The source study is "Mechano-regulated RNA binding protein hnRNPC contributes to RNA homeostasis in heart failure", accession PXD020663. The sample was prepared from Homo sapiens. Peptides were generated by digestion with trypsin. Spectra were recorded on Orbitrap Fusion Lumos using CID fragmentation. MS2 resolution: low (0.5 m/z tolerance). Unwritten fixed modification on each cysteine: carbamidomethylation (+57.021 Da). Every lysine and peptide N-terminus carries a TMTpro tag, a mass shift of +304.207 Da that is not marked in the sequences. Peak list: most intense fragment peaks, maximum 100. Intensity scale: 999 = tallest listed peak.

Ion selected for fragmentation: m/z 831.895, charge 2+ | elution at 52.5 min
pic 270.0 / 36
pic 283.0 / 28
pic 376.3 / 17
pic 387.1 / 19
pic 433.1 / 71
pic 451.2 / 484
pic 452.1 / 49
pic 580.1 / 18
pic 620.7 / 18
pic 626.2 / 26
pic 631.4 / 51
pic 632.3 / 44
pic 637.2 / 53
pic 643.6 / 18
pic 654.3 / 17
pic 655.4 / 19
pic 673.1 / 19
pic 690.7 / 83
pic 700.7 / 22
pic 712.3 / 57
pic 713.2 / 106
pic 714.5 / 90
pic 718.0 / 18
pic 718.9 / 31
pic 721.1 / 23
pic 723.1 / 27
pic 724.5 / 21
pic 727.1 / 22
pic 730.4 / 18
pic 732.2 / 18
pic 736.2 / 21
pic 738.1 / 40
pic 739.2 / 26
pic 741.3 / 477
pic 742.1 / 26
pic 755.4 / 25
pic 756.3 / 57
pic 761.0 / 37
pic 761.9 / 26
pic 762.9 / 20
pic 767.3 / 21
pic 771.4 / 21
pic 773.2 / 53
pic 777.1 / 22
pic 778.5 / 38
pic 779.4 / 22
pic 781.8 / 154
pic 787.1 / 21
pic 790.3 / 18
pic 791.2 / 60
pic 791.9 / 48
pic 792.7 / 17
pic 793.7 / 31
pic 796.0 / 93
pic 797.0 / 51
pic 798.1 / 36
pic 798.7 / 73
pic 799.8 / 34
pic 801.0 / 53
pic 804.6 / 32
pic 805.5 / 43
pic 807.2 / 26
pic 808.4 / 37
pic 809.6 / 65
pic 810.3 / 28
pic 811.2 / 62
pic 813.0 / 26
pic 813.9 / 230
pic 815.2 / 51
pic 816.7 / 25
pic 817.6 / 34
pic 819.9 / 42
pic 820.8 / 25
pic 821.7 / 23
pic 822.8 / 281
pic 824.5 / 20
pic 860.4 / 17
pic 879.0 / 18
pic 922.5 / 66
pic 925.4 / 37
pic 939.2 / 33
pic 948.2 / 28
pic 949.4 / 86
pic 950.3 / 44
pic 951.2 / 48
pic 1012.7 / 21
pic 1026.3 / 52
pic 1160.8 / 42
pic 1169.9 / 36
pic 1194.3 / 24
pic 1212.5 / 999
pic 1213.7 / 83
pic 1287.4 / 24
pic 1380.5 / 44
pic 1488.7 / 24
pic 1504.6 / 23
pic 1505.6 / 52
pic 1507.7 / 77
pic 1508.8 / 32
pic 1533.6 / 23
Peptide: AYSDPSTGEPATY - 99%
Molecular formula: C67[13C]7H108N14[15N]2O27
Calculated mass: 1661.7745 Da
Share of listed intensity explained: 45%
Protein match: Plectin (PLEC, Q15149)
Residues: 3317-3329
Taxon: Homo sapiens
Precursor neutral mass: 1661.775 Da
Termini: one end was not made by the enzyme
Order not fixed by the main ion series: Y2-S3, P5-S6, G8-E9, P10-A11, T12-Y13
Annotated peaks: 1212.5 b9, 451.2 y4, 741.3 b4, 822.8 prec-H2O 2+, 713.2 a4, 1213.7 b9 M+1, 433.1 y4-H2O, 637.2 y6, 452.1 y4 M+1, 925.4 b6, 283.0 y2, 626.2 b3, 742.1 b4 M+1, 1287.4 y12